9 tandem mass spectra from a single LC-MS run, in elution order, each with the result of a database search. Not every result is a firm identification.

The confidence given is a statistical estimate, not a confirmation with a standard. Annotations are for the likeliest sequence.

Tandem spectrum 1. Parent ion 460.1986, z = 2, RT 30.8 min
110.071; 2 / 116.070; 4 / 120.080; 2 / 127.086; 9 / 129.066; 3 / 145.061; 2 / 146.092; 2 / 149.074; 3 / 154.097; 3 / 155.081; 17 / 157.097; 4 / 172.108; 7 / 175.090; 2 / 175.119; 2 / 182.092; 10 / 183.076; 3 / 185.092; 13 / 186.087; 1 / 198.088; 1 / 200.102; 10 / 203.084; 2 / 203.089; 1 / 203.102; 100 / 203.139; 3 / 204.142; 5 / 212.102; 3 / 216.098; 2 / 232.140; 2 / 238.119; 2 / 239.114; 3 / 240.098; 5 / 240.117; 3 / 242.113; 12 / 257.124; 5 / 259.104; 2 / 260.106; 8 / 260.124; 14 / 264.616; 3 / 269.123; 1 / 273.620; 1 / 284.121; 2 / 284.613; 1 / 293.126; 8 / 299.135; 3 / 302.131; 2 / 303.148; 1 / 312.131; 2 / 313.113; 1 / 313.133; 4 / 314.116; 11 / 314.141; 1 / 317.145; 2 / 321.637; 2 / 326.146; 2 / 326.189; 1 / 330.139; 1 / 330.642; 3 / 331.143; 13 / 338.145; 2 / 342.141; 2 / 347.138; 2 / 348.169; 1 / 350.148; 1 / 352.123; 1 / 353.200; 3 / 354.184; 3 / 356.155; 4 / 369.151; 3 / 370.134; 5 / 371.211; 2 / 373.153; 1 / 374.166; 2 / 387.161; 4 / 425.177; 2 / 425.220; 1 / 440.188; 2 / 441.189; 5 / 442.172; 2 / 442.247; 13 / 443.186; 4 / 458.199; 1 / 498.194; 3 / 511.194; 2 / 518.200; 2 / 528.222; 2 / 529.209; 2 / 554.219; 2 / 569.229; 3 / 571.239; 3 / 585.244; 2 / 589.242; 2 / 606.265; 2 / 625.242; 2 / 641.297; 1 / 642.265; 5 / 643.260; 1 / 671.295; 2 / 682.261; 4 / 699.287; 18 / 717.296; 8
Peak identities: 203.102: y2 +PS, 260.124: y3 +G, 317.145: y4 +G, 374.166: y5 +G, 200.102: b2 +QA, 331.143: b3 +M, 717.296: b8, 185.092: y2-H2O, 242.113: y3-H2O, 299.135: y4-H2O, 356.155: y5-H2O, 443.186: y6-H2O, 182.092: b2-H2O, 183.076: b2-NH3, 313.133: b3-H2O, 314.116: b3-NH3, 441.189: b4-H2O, 442.172: b4-NH3, 528.222: b5-H2O, 529.209: b5-NH3, 585.244: b6-H2O, 642.265: b7-H2O, 699.287: b8-H2O, 172.108: a2, 303.148: a3, 127.086: GP-CO internal, 145.061: SG internal, 155.081: GP internal, 175.090: AM-CO internal, 198.088: QS-H2O internal, 203.084: AM internal, 212.102: GGP internal, 216.098: QS internal, 259.104: SGGG internal, 260.106: MQ internal, 269.123: GGGP internal, 330.139: QSGG internal, 347.138: MQS internal
Match: QAMQSGGGPS
Match confidence: secure
Other contenders: none
Bond coverage: 6 of 9
Precursor neutral mass: 918.383 Da
Residues the ladder does not order: Q1-A2, Q4-S5, P9-S10

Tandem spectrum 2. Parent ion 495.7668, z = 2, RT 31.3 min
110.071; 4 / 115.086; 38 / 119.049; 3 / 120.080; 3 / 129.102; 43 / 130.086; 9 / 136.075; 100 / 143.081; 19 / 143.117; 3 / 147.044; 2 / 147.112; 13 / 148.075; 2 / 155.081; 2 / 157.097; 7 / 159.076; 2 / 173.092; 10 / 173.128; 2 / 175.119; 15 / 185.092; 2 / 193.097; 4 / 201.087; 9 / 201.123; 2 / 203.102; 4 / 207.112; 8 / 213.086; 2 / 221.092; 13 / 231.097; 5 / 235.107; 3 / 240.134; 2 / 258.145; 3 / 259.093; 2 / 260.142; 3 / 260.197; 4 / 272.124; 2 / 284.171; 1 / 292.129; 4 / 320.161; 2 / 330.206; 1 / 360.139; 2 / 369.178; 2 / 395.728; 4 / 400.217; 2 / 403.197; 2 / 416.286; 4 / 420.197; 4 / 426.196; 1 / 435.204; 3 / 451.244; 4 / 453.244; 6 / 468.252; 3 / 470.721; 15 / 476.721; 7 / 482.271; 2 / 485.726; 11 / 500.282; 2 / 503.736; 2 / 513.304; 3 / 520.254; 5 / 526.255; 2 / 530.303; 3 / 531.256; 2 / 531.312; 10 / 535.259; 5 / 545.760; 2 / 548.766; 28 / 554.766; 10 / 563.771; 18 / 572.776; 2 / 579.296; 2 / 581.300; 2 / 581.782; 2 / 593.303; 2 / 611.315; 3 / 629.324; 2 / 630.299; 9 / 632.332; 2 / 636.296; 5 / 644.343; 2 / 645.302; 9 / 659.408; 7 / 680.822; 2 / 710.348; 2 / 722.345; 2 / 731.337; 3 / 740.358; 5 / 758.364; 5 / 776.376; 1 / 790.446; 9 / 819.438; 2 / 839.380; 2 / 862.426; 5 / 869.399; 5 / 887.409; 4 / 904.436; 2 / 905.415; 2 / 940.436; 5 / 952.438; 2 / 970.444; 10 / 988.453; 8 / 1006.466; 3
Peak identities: 147.112: y1 +K, 260.197: y2 +L, 416.286: y4 +GV, 531.312: y5 +N(deam), 659.408: y6 +K, 330.206: y6^2, 790.446: y7 +M, 395.728: y7^2, 201.087: b2 +AE, 731.337: b7, 129.102: y1-H2O, 130.086: y1-NH3, 451.244: y8-H2O^2, 173.092: a2
Match: AEMKN(deam)GVLK
Match confidence: probable
Other contenders: none
Bond coverage: 6 of 8
Precursor neutral mass: 989.519 Da
Residues the ladder does not order: A1-E2, G6-V7

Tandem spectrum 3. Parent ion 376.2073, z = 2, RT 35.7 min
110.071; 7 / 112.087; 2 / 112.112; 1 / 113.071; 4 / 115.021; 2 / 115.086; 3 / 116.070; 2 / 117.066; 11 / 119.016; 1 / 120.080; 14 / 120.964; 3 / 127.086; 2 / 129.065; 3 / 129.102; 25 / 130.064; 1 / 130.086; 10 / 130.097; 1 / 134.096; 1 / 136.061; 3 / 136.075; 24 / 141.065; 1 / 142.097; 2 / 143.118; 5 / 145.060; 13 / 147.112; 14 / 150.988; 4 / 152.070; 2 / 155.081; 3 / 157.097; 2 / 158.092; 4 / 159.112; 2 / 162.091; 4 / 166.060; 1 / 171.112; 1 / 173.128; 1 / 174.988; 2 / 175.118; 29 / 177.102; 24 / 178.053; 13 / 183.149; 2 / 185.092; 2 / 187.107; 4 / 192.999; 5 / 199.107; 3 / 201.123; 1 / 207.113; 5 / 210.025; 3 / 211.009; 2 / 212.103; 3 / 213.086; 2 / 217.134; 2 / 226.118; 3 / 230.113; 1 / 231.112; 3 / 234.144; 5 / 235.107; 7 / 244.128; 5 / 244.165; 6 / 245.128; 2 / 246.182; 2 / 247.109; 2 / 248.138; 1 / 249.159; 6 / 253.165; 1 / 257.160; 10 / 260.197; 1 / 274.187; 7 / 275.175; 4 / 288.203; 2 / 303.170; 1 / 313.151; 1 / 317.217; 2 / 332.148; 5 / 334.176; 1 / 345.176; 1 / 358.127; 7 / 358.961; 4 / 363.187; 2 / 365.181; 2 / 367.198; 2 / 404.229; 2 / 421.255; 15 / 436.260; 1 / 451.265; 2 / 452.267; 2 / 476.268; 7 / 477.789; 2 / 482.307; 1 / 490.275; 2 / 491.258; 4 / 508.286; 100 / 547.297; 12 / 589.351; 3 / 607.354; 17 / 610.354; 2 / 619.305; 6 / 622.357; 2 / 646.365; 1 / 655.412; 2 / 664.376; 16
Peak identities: 175.118: y1 +R, 274.187: y2 +V, 421.255: y3 +F, 508.286: y4 +S, 607.354: y5 +V, 664.376: y6 +G, 145.060: b2 +SG, 244.128: b3 +V, 158.092: y1-NH3, 257.160: y2-NH3, 404.229: y3-NH3, 490.275: y4-H2O, 491.258: y4-NH3, 646.365: y6-H2O, 226.118: b3-H2O, 313.151: b4-H2O, 117.066: a2, 367.198: precursor-H2O^2, 129.102: GV-CO internal, 157.097: GV internal, 159.112: VS-CO internal, 187.107: VS internal, 207.113: SF-CO internal, 235.107: SF internal, 334.176: VSF internal, 112.087: Imm-R-NH3, 120.080: Imm-F
Match: SGVSFVR
Match confidence: secure
Other contenders: none
Bond coverage: 6 of 6
Precursor neutral mass: 750.400 Da
Residues the ladder does not order: none

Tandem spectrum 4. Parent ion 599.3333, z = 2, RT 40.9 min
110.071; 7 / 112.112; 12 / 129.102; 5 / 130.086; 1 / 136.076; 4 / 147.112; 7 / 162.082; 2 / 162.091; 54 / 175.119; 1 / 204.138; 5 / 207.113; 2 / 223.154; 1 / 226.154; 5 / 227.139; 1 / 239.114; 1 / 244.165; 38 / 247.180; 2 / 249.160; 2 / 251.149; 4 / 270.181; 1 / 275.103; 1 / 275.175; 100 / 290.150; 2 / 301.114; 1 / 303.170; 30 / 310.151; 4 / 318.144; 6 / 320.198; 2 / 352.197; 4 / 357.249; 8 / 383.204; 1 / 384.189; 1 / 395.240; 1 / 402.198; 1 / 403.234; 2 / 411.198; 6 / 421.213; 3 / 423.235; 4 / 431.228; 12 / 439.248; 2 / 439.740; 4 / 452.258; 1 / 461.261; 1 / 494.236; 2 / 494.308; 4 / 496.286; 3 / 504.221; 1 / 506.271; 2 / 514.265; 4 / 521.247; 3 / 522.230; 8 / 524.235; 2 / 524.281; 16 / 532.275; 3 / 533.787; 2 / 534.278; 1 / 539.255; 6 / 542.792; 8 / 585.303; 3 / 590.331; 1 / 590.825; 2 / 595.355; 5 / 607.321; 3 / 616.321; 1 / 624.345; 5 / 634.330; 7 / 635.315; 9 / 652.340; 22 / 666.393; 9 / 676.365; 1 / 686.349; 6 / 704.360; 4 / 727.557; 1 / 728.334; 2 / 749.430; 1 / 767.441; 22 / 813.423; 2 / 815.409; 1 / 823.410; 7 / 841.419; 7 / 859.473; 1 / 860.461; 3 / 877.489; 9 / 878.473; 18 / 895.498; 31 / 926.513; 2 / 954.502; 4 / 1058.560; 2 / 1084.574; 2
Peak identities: 147.112: y1 +K, 244.165: y2 +P, 357.249: y3 +L, 494.308: y4 +H, 595.355: y5 +T, 666.393: y6 +A, 767.441: y7 +T, 895.498: y8 +Q, 1058.560: y9 +Y, 303.170: b2 +(+26)-IY, 431.228: b3 +Q, 532.275: b4 +T, 704.360: b6 +AT, 841.419: b7 +H, 421.213: b7^2, 954.502: b8 +L, 129.102: y1-H2O, 130.086: y1-NH3, 226.154: y2-H2O, 227.139: y2-NH3, 749.430: y7-H2O, 877.489: y8-H2O, 878.473: y8-NH3, 439.248: y8-H2O^2, 439.740: y8-NH3^2, 514.265: b4-H2O, 585.303: b5-H2O, 686.349: b6-H2O, 823.410: b7-H2O, 112.112: a1, 275.175: a2, 403.234: a3, 676.365: a6, 813.423: a7, 926.513: a8, 590.331: precursor-H2O^2, 590.825: precursor-NH3^2, 223.154: HL-CO internal, 239.114: TH internal, 251.149: HL internal, 310.151: ATH internal, 352.197: THL internal, 402.198: QTAT internal, 411.198: TATH internal, 423.235: ATHL internal, 110.071: Imm-H, 136.076: Imm-Y
Match: (+26)-IYQTATHLPK
Match confidence: uncertain
Other contenders: none
Precursor neutral mass: 1196.652 Da

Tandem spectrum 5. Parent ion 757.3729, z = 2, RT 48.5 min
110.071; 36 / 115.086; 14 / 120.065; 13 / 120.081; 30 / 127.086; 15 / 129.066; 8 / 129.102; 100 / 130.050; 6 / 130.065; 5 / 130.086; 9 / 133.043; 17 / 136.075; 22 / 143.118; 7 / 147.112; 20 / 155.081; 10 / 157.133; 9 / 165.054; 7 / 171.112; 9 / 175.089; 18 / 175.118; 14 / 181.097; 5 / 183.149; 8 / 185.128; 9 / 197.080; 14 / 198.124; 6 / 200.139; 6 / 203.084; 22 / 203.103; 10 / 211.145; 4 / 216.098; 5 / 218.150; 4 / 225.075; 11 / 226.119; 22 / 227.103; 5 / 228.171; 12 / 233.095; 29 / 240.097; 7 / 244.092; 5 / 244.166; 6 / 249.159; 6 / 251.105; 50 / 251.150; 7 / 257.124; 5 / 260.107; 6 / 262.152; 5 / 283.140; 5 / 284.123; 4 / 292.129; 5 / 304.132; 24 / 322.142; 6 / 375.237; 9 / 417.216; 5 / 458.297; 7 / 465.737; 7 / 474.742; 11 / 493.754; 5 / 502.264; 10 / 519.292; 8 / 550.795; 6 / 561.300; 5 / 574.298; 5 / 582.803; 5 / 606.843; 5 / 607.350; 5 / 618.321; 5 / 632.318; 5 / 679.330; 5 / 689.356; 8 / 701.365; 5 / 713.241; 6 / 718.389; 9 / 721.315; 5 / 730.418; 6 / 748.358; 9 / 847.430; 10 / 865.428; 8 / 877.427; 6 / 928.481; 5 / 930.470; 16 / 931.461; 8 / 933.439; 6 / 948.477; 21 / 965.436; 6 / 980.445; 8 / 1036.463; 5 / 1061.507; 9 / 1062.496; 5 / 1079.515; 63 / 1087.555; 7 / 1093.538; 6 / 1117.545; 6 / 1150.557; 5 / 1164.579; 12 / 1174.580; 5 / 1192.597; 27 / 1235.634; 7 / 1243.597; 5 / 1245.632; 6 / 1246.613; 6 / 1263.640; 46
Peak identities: 120.065: y1 +T, 251.105: y2 +M, 322.142: y3 +A, 228.171: b2 +VK, 375.237: b3 +F, 718.389: b6 +SQQ, 847.430: b7 +E, 948.477: b8 +T, 474.742: b8^2, 1079.515: b9 +M, 1192.597: b10 +L, 1263.640: b11 +A, 632.318: b11^2, 233.095: y2-H2O, 304.132: y3-H2O, 417.216: y4-H2O, 211.145: b2-NH3, 701.365: b6-NH3, 930.470: b8-H2O, 931.461: b8-NH3, 465.737: b8-H2O^2, 1061.507: b9-H2O, 1062.496: b9-NH3, 1174.580: b10-H2O, 1245.632: b11-H2O, 1246.613: b11-NH3, 748.358: precursor-H2O^2, 120.081: Imm-F
Match: VKFSQQETMLAMT
Match confidence: probable
Other contenders: none
Bond coverage: 9 of 12
Precursor neutral mass: 1512.731 Da
Residues the ladder does not order: V1-K2, S4-Q6

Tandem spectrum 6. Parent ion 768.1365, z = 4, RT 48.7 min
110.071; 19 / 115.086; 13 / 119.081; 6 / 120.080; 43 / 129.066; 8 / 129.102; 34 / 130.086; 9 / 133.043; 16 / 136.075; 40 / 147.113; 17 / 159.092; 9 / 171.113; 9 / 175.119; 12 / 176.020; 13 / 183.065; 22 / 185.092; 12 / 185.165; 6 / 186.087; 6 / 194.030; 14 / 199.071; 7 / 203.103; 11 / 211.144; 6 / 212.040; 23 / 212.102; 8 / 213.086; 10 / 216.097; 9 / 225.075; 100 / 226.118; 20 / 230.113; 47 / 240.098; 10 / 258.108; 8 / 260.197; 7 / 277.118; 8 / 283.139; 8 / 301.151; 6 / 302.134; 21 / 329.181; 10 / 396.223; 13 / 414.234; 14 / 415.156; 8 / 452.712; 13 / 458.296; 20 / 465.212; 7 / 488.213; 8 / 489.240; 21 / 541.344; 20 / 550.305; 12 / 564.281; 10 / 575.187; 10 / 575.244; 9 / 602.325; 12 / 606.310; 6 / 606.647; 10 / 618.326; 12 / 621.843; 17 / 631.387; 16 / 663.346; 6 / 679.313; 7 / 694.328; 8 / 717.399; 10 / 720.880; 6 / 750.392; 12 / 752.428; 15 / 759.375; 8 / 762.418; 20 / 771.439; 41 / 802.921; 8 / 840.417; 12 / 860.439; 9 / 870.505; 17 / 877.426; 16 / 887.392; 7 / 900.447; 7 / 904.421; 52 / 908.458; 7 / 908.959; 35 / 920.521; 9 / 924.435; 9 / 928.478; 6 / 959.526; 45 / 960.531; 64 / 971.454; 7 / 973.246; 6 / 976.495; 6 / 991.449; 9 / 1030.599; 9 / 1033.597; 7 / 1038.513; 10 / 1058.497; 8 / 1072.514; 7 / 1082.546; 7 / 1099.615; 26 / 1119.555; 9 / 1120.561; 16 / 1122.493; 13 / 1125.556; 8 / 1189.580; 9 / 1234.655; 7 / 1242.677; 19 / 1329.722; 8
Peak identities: 147.113: y1 +K, 631.387: y5, 1030.599: y9, 1242.677: y11 +PN(deam), 621.843: y11^2, 1329.722: y12 +S, 802.921: y14^2 +FQ, 860.439: y15^2 +D, 908.959: y16^2 +P, 606.310: y16^3, 663.346: b6, 762.418: b7 +V, 1125.556: b10 +FES, 129.102: y1-H2O, 130.086: y1-NH3, 720.880: y13-NH3^2, 900.447: y16-NH3^2, 1072.514: y19-NH3^2, 120.080: Imm-F, 606.647: y16^3 M+1
Match: KATTFNVFESQPDFQSPN(deam)GQTITINRK
Match confidence: probable
Other contenders: none
Bond coverage: 11 of 26
Precursor neutral mass: 3068.517 Da
Residues the ladder does not order: K1-N6, F8-S10, F14-Q15, P17-N18, G19-I22, T23-R26

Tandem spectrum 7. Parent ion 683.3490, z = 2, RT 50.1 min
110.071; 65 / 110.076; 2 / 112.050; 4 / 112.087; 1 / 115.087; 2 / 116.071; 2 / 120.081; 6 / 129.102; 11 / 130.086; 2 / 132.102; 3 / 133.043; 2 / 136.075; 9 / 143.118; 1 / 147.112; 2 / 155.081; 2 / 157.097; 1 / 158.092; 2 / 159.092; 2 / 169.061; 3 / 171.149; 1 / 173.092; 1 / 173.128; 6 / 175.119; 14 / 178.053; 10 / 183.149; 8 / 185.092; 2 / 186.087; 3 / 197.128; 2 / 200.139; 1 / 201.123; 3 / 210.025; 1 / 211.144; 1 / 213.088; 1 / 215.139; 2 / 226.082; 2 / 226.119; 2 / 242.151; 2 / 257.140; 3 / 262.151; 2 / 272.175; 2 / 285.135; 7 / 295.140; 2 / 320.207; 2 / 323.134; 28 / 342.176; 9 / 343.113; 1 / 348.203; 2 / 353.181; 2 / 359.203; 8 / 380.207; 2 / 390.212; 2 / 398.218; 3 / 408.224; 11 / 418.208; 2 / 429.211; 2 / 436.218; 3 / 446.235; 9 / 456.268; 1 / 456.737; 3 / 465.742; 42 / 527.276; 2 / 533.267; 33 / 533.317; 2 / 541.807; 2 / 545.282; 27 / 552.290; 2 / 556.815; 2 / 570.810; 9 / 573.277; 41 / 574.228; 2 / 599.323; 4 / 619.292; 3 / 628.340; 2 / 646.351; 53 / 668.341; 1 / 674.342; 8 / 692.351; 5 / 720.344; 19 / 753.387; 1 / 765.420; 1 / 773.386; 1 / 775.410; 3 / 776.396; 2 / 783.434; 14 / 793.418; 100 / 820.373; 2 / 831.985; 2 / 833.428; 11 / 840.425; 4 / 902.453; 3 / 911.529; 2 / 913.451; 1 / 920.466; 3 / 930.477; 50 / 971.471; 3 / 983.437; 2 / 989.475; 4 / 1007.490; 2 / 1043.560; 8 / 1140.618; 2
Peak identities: 175.119: y1 +R, 262.151: y2 +S, 359.203: y3 +P, 446.235: y4 +S, 533.267: y5 +S, 646.351: y6 +I, 793.418: y7 +F, 930.477: y8 +H, 465.742: y8^2, 1043.560: y9 +L, 1140.618: y10 +P, 570.810: y10^2, 599.323: y11^2 +G, 169.061: b2 +AN(-nh3), 226.082: b3 +G, 323.134: b4 +P, 436.218: b5 +L, 573.277: b6 +H, 720.344: b7 +F, 833.428: b8 +I, 920.466: b9 +S, 1007.490: b10 +S, 158.092: y1-NH3, 342.176: y3-NH3, 429.211: y4-NH3, 628.340: y6-H2O, 775.410: y7-H2O, 776.396: y7-NH3, 913.451: y8-NH3, 456.737: y8-H2O^2, 418.208: b5-H2O, 902.453: b9-H2O, 989.475: b10-H2O, 295.140: a4, 408.224: a5, 545.282: a6, 692.351: a7, 674.342: precursor-H2O^2, 155.081: GP internal, 157.097: SP-CO internal, 173.128: IS-CO internal, 183.149: PL-CO internal, 185.092: SP internal, 201.123: IS internal, 211.144: PL internal, 257.140: HF-CO internal, 285.135: HF internal, 348.203: PLH internal, 398.218: LHF internal, 110.071: Imm-H, 112.087: Imm-R-NH3, 120.081: Imm-F
Match: AN(-nh3)GPLHFISSPSR
Match confidence: favoured
Other contenders: none
Precursor neutral mass: 1364.683 Da

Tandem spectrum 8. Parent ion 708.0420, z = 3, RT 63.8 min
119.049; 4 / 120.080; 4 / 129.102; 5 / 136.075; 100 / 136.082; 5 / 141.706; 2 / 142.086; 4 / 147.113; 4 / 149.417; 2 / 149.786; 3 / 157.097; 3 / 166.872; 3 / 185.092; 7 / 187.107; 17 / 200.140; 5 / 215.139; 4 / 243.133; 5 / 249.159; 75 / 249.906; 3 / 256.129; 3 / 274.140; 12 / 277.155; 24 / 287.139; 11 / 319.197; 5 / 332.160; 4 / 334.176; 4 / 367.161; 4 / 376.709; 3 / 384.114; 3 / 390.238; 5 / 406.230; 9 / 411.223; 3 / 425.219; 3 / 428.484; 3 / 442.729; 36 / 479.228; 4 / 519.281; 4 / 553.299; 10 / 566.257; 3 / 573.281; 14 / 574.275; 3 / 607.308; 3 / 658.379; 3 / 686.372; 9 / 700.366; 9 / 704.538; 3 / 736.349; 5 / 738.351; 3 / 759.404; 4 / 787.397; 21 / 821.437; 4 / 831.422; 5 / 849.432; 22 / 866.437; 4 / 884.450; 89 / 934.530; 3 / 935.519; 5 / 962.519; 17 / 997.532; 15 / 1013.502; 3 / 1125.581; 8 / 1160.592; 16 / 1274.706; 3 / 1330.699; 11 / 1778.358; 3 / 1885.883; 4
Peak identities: 147.113: y1 +K, 319.197: y3 +TA, 406.230: y4 +S, 553.299: y5 +F, 700.366: y6 +F, 787.397: y7 +S, 884.450: y8 +P, 442.729: y8^2, 997.532: y9 +L, 1160.592: y10 +Y, 1330.699: y12 +GL, 277.155: b2 +YI, 390.238: b3 +I, 519.281: b4 +E, 849.432: b7 +SK(cm)G, 425.219: b7^2, 962.519: b8 +L, 1125.581: b9 +Y, 129.102: y1-H2O, 200.140: y2-H2O, 866.437: y8-H2O, 831.422: b7-H2O, 249.159: a2, 821.437: a7, 157.097: PS-CO internal, 185.092: PS internal, 215.139: IE-CO internal, 243.133: IE internal, 256.129: SK(cm)-H2O internal, 274.140: SK(cm) internal, 332.160: PSF internal, 334.176: GLY internal, 479.228: PSFF internal, 566.257: PSFFS internal, 120.080: Imm-F, 136.075: Imm-Y
Match: YIIESK(cm)GLYLPSFFSTAK
Match confidence: favoured
Other contenders: none
Precursor neutral mass: 2121.104 Da

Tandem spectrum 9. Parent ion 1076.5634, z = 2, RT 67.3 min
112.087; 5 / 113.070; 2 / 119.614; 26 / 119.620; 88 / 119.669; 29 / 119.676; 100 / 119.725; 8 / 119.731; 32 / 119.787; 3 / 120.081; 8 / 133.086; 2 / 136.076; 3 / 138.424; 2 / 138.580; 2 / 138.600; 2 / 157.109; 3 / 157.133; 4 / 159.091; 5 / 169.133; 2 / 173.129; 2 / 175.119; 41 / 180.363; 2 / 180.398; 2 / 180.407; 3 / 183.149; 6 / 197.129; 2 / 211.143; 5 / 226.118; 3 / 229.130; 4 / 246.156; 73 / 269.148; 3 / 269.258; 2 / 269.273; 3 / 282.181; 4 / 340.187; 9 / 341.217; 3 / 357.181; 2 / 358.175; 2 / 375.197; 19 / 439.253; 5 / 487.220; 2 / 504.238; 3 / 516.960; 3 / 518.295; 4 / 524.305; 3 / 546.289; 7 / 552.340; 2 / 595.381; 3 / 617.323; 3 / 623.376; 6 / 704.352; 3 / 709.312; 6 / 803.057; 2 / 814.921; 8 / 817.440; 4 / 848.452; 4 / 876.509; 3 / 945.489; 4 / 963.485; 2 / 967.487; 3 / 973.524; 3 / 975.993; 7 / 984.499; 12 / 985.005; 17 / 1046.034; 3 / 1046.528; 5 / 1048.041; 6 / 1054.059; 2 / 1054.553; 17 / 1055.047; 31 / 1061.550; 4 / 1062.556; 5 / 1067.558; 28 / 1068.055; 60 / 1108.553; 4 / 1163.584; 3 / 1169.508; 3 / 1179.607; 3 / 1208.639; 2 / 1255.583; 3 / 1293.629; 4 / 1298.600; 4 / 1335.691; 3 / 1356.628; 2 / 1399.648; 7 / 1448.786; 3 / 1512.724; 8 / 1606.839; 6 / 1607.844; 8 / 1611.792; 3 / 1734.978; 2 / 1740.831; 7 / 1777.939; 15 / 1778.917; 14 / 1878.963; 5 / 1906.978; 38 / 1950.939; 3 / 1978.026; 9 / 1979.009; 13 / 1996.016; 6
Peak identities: 175.119: y1 +R, 246.156: y2 +A, 375.197: y3 +E, 504.238: y4 +E, 617.323: y5 +L, 704.352: y6 +S, 817.440: y7 +I, 945.489: y8 +Q, 1108.553: y9 +Y, 1179.607: y10 +A, 1293.629: y11 +N, 1606.839: y14 +VLT, 984.499: y17^2 +PLE(na), 282.181: b3 +ALP, 546.289: b5 +LE(na), 973.524: b9, 1335.691: b12 +AYQ, 1448.786: b13 +I, 1777.939: b16 +SLE, 1906.978: b17 +E, 1978.026: b18 +A, 157.109: y1-H2O, 229.130: y2-NH3, 357.181: y3-H2O, 358.175: y3-NH3, 487.220: y4-NH3, 1740.831: y15-NH3, 975.993: y17-NH3^2, 157.133: a2, 518.295: a5, 1067.558: precursor-H2O^2, 1068.055: precursor-NH3^2, 112.087: Imm-R-NH3, 136.076: Imm-Y, 985.005: y17^2 M+1, 1607.844: y14 M+1
Match: ALPLEVLTNAYQISLEEAR with a sodium ion in place of a proton (+21.982 Da) (unlocalised)
Match confidence: probable
Other contenders: none
Precursor neutral mass: 2151.112 Da

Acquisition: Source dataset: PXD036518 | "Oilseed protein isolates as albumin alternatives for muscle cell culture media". The study tests bulk oilseed protein isolates from rapeseed, cottonseed and soybean as cheap replacements for recombinant albumin in serum-free media for bovine muscle stem cells. The isolates were characterized by shotgun proteomics to relate their protein composition to their function in culture. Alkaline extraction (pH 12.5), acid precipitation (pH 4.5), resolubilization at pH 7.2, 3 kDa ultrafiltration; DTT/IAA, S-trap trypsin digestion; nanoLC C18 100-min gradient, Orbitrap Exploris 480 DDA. Recorded for this sample: organism: Brassica napus; material: rapeseed protein isolate; extract: alkaline extraction, acid precipitation, soluble at pH 7.2, ultrafiltration 3 kDa. The peptides result from digestion with trypsin. The measurements used Orbitrap Exploris 480 as the mass spectrometer and HCD for fragmentation.